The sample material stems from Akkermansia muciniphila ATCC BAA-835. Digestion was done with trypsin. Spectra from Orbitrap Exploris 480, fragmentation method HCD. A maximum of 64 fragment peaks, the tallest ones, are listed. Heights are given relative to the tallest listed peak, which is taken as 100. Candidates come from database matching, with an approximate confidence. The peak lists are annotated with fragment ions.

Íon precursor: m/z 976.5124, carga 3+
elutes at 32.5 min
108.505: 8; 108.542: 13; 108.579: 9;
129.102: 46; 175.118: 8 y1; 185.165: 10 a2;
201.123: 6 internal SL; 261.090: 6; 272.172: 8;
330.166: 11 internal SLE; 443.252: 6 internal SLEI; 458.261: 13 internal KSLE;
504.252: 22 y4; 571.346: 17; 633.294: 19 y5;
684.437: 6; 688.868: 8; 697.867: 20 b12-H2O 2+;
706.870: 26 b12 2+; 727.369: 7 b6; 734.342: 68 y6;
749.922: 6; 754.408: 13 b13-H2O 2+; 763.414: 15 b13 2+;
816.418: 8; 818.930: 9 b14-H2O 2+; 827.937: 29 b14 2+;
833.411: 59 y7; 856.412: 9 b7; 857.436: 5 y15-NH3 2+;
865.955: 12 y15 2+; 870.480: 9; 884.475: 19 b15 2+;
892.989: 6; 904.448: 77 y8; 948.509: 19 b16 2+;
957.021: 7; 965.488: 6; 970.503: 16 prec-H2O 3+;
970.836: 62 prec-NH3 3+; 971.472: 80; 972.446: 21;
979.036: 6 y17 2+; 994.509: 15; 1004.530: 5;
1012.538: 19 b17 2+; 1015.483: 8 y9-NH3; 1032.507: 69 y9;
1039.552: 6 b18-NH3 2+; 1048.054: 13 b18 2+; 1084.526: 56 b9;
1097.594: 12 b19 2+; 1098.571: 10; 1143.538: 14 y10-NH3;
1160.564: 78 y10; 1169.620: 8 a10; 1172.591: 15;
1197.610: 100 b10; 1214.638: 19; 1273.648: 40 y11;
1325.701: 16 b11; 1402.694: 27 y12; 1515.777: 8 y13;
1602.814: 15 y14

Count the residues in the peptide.
It has 25 residues.

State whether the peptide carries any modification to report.
Modifications to report: none.

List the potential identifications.
VIQDRDEDILKSLEIQQAVTENQSR (99%)

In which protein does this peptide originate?
OmpA/MotB domain protein (Amuc_0682, B2UPY4), residues 91 to 115.

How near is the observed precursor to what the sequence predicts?
Error +5.4 ppm vs. calculated m/z 976.5071.

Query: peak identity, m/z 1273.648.
mz=1273.648; ion=y11; description=the last 11 residues (IQQAVTENQSR), charge 1+

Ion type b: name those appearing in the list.
b6, b7, b9, b10, b11, b12, b13, b14, b15, b16, b17, b18 and b19.